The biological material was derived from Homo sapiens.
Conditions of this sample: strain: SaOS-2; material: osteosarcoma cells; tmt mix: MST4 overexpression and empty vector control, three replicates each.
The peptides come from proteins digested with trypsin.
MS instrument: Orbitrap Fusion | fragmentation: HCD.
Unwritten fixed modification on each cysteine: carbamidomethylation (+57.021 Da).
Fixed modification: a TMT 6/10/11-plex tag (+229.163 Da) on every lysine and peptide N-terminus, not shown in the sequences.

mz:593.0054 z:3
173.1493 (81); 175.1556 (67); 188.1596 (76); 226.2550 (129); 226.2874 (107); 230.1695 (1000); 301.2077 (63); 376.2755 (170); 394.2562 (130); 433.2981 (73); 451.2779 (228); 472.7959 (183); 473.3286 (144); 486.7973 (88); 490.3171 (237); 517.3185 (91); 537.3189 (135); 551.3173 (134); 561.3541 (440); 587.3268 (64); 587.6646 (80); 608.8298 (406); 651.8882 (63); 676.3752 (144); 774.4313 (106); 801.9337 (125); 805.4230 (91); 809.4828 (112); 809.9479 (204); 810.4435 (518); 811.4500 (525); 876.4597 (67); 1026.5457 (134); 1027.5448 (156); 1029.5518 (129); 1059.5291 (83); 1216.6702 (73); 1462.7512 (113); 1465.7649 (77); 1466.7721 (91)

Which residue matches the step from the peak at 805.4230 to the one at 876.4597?
Subtraction gives 71.0367, which matches the residue mass of alanine (A) (71.0371).

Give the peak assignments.
* 230.1695 = tag ion
* 561.3541 = y4
* 608.8298 = b7²⁺
* 490.3171 = y3
* 451.2779 = b4²⁺
* 376.2755 = y1
* 676.3752 = y5
* 551.3173 = b6²⁺
* 394.2562 = b3²⁺
* 805.4230 = y6
* 486.7973 = b5²⁺
* 587.6646 = p-NH3³⁺+i
* 433.2981 = y2
* 876.4597 = y7
* 587.3268 = p-NH3³⁺
* 301.2077 = b1

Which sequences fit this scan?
{"AKENAEDAGGK": "99%"}

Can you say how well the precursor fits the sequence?
-2.4 ppm, based on a calculated m/z of 593.0068.

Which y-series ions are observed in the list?
y1, y2, y3, y4, y5, y6 and y7.

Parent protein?
[F-actin]-monooxygenase MICAL1 (MICAL1, Q8TDZ2), residues 647 to 657.

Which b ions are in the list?
b1, b3, b4, b5, b6 and b7.